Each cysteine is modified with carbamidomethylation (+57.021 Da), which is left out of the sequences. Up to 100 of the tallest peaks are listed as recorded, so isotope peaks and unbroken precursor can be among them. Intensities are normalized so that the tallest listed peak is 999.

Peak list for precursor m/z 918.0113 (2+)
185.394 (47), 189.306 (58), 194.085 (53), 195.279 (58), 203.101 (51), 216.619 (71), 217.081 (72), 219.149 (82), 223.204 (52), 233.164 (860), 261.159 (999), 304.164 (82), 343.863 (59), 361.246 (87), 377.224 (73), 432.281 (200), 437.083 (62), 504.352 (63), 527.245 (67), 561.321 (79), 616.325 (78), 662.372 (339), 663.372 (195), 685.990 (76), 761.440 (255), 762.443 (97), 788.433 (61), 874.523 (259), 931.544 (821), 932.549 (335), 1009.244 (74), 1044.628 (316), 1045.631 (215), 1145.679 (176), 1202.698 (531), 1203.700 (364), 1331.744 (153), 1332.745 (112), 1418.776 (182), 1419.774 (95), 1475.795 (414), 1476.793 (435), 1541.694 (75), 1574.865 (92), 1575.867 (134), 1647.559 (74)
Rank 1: LFVGSEGTLGLVTEATLK
Probability: 99%
Mods: none | Chemical formula: C83H139N19O27 | Monoisotopic mass: 1834.0088 Da | Bonds covered: 14 of 17 | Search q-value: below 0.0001 | Precursor neutral mass: 1834.008 Da
What each peak is: {"361.25": "y3 +TLK", "432.28": "y4 +A", "561.32": "y5 +E", "662.37": "y6 +T", "761.44": "y7 +V", "874.52": "y8 +L", "931.54": "y9 +G", "1044.63": "y10 +L", "1145.68": "y11 +T", "1202.70": "y12 +G", "1331.74": "y13 +E", "1418.78": "y14 +S", "1475.80": "y15 +G", "1574.87": "y16 +V", "261.16": "b2 +LF", "233.16": "a2", "217.08": "int(SE)", "304.16": "int(FVG)", "663.37": "y6 M+1", "762.44": "y7 M+1", "932.55": "y9 M+1", "1045.63": "y10 M+1", "1203.70": "y12 M+1", "1332.75": "y13 M+1", "1419.77": "y14 M+1", "1476.79": "y15 M+1", "1575.87": "y16 M+1"}

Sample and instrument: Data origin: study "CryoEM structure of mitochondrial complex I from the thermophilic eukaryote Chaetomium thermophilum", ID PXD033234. The analysed material came from Thermochaetoides thermophila. Mitochondrial complex I was purified from the thermophilic fungus Chaetomium thermophilum for a cryo-EM structure study. A single proteomic run checks the protein composition of the purified complex. Sample details: material: purified mitochondrial complex I. Proteolysis was carried out with trypsin. Note that the data were acquired on Orbitrap Fusion Lumos with HCD fragmentation.